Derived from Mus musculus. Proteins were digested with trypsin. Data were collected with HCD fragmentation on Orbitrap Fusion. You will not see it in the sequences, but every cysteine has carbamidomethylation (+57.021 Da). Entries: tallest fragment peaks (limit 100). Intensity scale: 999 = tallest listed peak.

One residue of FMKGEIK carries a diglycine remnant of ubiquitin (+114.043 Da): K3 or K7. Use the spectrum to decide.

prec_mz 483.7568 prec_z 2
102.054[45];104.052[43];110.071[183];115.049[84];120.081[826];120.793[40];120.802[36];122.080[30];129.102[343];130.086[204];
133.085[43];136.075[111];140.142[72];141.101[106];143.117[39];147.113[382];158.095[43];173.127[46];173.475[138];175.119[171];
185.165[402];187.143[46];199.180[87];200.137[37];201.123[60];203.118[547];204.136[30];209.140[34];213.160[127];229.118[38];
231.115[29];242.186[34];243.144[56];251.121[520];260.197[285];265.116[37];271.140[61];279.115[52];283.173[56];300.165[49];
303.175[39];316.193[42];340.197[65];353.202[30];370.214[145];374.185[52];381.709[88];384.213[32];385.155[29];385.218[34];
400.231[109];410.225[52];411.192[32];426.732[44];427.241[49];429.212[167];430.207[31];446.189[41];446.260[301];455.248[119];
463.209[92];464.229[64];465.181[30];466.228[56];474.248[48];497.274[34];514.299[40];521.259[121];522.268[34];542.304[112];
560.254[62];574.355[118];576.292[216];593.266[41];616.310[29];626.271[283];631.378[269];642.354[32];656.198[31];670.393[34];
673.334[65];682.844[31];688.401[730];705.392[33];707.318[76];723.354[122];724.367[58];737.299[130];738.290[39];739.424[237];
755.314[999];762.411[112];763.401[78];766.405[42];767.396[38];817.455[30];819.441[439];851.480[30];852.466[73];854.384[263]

Answer: K3 (FMK(+114.04)GEIK). A modification at K3 accounts for y1 at 147.113, y2 at 260.197 and y4 at 446.260, whereas one at K7 does not.

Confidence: strong
Annotated peaks: 120.081 imm F, 688.401 y5, 251.121 a2, 819.441 y6, 147.113 y1, 129.102 y1-H2O, 446.260 y4, 260.197 y2, 130.086 y1-NH3, 429.212 int K(+114.04)GE, 521.259 b3, 707.318 b5, 560.254 int MK(+114.04)GE, 279.115 b2, 410.225 y6²⁺, 102.054 imm E, 104.052 imm M, 242.186 y2-H2O, 670.393 y5-H2O